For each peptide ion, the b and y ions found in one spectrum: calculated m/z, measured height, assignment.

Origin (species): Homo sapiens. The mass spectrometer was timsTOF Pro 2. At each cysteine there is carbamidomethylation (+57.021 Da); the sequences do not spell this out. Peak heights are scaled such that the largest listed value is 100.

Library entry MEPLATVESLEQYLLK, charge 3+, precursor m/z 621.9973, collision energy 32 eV
260.197 67 y2
373.281 100 y3
643.312 69 b6
664.403 67 y5
793.445 32 y6
906.529 39 y7
993.562 46 y8

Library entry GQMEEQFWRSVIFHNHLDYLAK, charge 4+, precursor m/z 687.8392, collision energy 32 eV
317.128 100 b3
331.234 47 y3
494.297 54 y4
555.788 42 y9²⁺
575.213 56 b5
609.324 42 y5
629.322 56 y10²⁺
685.864 65 y11²⁺
722.408 27 y6
859.467 40 y7
973.510 47 y8
1110.569 28 y9
1209.558 57 b19²⁺

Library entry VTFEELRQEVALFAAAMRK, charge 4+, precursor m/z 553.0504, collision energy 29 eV
502.264 100 b8²⁺
505.292 56 y4
566.785 95 b9²⁺
576.329 84 y5
647.366 64 y6
794.434 54 y7
875.462 14 b7
907.518 70 y8
978.555 49 y9

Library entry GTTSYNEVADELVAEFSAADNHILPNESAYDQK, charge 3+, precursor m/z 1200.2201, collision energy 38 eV
510.219 100 b5
753.305 67 b7
852.373 51 b8
923.411 78 b9
936.940 47 y17²⁺
1051.469 46 y9
1110.514 81 y20²⁺
1374.143 61 y25²⁺
1379.633 41 b13
1579.712 45 b15

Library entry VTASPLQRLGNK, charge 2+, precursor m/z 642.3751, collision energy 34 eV
272.160 81 b3
587.362 87 y5
715.421 94 y6
853.489 8 b8
925.558 71 y8
966.573 87 b9
1012.590 100 y9
1083.627 66 y10
1137.637 71 b11

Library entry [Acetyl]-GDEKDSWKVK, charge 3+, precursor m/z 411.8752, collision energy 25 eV
215.066 83 b2
374.276 50 y3
445.758 82 y7²⁺
510.280 83 y8²⁺
560.355 40 y4
567.793 100 y9²⁺
587.231 65 b5
647.388 17 y5
674.263 40 b6
762.414 30 y6
988.437 20 b8

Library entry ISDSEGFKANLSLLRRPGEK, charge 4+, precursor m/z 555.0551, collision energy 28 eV
316.150 31 b3
333.177 4 y3
430.230 46 y4
468.227 47 b9²⁺
484.804 29 y8²⁺
532.225 16 b5
584.862 47 y10²⁺
641.883 41 y11²⁺
677.402 52 y12²⁺
736.315 41 b7
741.449 39 y13²⁺
742.432 52 y6
814.983 33 y14²⁺
843.494 65 y15²⁺
908.015 60 y16²⁺
943.018 20 b17²⁺
951.531 100 y17²⁺

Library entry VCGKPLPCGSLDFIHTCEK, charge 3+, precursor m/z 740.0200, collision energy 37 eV
260.106 100 b2
445.223 49 b4
581.782 79 y9²⁺
655.360 73 b6
782.350 49 y13²⁺
787.377 32 y6
887.419 82 y15²⁺
934.445 65 y7
1049.472 40 y8
1284.608 54 b12
1431.676 35 b13

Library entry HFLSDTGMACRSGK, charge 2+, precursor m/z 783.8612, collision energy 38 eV
398.219 88 b3
600.278 100 b5
701.325 95 b6
809.376 56 y7
889.387 80 b8
967.445 38 y9
1282.588 67 y12
1429.656 39 y13

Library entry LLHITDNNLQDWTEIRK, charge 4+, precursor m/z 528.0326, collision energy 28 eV
364.234 58 b3
416.298 50 y3
416.737 68 y6²⁺
474.251 42 y7²⁺
538.280 59 y8²⁺
545.341 46 y4
639.328 81 b11²⁺
646.388 40 y5
651.844 52 y10²⁺
693.393 36 b6
807.436 36 b7
921.479 23 b8
947.495 100 y7
998.516 39 y16²⁺

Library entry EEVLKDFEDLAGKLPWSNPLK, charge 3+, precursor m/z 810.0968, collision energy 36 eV
259.092 62 b2
358.161 23 b3
477.774 75 y8²⁺
553.256 48 b9²⁺
570.332 50 y10²⁺
605.851 12 y11²⁺
645.317 48 b11²⁺
662.393 44 y12²⁺
714.367 65 b6
737.875 32 b13²⁺
744.404 44 y6
784.428 46 y14²⁺
794.417 40 b14²⁺
841.457 100 y7
842.943 44 b15²⁺
915.475 92 y16²⁺
954.541 73 y8
979.499 68 b17²⁺
979.523 42 y17²⁺
990.478 41 b8
1036.065 14 y18²⁺
1036.520 52 b18²⁺
1082.636 46 y9
1085.599 37 y19²⁺
1105.505 31 b9
1139.657 35 y10
1210.694 60 y11
1218.589 37 b10
1289.626 5 b11
1474.742 39 b13

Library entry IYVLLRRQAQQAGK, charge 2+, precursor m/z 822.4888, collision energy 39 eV
489.307 100 b4
531.289 64 y5
730.384 79 y7
886.485 26 y8
914.593 80 b7
1042.586 71 y9
1042.652 54 b8